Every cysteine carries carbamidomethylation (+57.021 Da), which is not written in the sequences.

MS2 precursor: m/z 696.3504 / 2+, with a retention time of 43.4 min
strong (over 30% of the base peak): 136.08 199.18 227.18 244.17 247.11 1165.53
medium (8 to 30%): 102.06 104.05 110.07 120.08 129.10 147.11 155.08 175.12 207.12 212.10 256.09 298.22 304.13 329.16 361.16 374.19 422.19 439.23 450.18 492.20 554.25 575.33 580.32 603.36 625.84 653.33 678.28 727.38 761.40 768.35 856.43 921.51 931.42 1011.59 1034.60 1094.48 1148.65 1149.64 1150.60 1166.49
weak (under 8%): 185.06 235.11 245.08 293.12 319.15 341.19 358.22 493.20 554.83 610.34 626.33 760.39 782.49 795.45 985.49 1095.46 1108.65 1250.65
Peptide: LIAYYDVDYEK - very high, 99%
Elemental formula: C66H94N12O21
Theoretical neutral mass: 1390.6656 Da
Precursor mass error: +14.8 ppm
Bond coverage: 8 of 10
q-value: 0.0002
Organism: Homo sapiens
Measured neutral mass: 1390.686 Da
Annotated peaks:
102.06 → E immonium
129.10 → y1-18
136.08 → Y immonium
147.11 → y1
199.18 → a2
227.18 → b2
298.22 → b3
422.19 → y3-17
439.23 → y3
493.20 → internal YDVD
554.25 → y4
653.33 → y5
768.35 → y6
931.42 → y7
1094.48 → y8
1165.53 → y9

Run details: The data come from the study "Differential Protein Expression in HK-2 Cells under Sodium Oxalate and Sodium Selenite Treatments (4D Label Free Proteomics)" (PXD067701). organism=Homo sapiens. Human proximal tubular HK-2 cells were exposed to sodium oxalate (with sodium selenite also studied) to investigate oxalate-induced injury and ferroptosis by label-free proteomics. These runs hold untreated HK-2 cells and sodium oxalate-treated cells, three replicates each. Sample conditions: strain: HK-2; material: cells. Cleaved with trypsin. These are HCD spectra acquired on Q Exactive.